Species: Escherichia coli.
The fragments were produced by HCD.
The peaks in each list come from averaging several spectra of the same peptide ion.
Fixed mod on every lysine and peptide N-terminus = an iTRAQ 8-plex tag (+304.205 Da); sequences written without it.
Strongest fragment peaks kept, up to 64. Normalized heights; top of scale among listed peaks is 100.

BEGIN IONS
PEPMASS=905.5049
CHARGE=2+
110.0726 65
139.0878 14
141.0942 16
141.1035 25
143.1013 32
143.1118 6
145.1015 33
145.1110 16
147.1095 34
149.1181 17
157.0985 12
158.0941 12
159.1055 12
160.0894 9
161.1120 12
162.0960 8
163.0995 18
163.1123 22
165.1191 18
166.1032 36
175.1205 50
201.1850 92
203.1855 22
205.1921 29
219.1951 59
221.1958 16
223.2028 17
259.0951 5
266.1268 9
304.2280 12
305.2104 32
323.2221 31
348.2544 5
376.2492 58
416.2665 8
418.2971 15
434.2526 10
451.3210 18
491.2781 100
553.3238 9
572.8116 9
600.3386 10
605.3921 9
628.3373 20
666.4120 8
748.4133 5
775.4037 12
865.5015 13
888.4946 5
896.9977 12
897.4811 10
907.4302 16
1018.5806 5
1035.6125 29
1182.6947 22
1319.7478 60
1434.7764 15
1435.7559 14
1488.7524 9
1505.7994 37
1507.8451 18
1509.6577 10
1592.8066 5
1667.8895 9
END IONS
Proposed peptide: ADHFGLAQLHQLR (almost certain)
Formula: C74[13C]7H128N25[15N]O21; Theoretical neutral mass: 1808.9953 Da; Intensity explained: 45%; Bonds covered: 9 of 12
Fragment ions:
imm(H)	110.0726
y1-NH3	158.0941
y1	175.1205
int HQ	266.1268
intact tag	305.2104
a1	348.2544
b1	376.2492
y3	416.2665
b2	491.2781
y4	553.3238
b8^2	572.8116
a3	600.3386
b3	628.3373
y5	666.4120
b4	775.4037
y7	865.5015
prec-NH3^2	896.9977
y9-NH3	1018.5806
y9	1035.6125
y10	1182.6947
y11	1319.7478
y12	1434.7764
y12 13C	1435.7559
b11-NH3	1505.7994